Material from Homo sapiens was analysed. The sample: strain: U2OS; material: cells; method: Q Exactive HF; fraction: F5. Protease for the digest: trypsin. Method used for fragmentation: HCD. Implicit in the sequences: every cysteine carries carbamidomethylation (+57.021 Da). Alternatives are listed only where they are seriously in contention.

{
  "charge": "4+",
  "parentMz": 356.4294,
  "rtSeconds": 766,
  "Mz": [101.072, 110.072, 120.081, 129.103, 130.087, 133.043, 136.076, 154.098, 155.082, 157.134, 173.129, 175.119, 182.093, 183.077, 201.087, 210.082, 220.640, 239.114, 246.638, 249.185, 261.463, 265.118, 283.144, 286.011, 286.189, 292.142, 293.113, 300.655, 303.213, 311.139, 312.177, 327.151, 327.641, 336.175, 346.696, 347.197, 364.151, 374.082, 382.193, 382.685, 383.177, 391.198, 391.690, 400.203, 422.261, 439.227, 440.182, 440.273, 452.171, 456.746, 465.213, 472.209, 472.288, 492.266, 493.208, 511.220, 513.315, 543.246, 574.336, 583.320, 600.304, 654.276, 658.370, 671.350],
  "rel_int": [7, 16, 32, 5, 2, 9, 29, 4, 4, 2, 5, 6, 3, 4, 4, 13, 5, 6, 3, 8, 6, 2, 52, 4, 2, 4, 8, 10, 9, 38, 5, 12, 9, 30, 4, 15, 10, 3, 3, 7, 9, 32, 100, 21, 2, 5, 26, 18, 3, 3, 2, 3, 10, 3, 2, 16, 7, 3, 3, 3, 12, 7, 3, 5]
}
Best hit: FYEALQACHRK (0.99)
Modified residues: only the fixed ones | Formula: C63H95N19O17S | Theoretical neutral mass: 1421.6874 Da | Explained intensity: 69% | Cleavages seen: 8 of 10 | Observed mass: 1421.688 Da | Residues the ladder does not order: F1-Y2, R10-K11
What each peak is:
391.690 → y6-17^2+
283.144 → a2
311.139 → b2
120.081 → immonium F
336.175 → y5^2+
136.076 → immonium Y
440.182 → b3
400.203 → y6^2+
440.273 → y3
511.220 → b4
110.072 → immonium H
600.304 → y4
300.655 → y4^2+
364.151 → internal YEA
133.043 → immonium C(cam)
303.213 → y2
293.113 → internal YE
101.072 → immonium Q
129.103 → y1-18
220.640 → y3^2+
292.142 → y4-17^2+
201.087 → internal EA
183.077 → internal EA-18
492.266 → y8^2+
456.746 → y7^2+
493.208 → b4-18
130.087 → y1-17
265.118 → internal YE-28
286.189 → y2-17
422.261 → y3-18